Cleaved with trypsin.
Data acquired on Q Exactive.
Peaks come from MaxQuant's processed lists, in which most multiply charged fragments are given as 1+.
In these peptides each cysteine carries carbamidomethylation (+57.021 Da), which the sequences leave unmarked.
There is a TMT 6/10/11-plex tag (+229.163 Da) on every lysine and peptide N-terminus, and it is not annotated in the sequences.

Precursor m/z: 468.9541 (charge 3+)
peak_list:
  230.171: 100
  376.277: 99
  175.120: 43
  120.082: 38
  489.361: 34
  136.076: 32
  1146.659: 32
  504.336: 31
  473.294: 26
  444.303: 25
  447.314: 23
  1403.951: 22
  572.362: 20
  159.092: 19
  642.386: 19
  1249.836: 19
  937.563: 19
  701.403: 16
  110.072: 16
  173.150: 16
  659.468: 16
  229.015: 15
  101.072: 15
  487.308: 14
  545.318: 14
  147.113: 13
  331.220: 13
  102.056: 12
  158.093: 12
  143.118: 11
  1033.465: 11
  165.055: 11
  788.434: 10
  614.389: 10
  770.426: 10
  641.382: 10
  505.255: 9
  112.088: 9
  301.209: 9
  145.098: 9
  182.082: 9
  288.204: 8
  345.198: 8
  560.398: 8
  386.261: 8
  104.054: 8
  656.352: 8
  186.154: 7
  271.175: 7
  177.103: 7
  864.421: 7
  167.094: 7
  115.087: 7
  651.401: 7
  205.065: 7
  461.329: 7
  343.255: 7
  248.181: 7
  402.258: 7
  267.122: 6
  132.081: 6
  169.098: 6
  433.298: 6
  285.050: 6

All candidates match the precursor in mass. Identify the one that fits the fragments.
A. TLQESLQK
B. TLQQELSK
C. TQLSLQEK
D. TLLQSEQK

A
In terms of matched b and y ions, the counts are 7 for A, 4 for B, 3 for C and 4 for D.

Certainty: very strong, 99%
Matched peaks: y1 +K 376.277 | y2 +Q 504.336 | b1 +T 331.220 | b2 +L 444.303 | b3 +Q 572.362 | b4 +E 701.403 | b5 +S 788.434 | y2-NH3 487.308 | b5-H2O 770.426 | imm Q 101.072 | imm E 102.056 | cleaved tag 230.171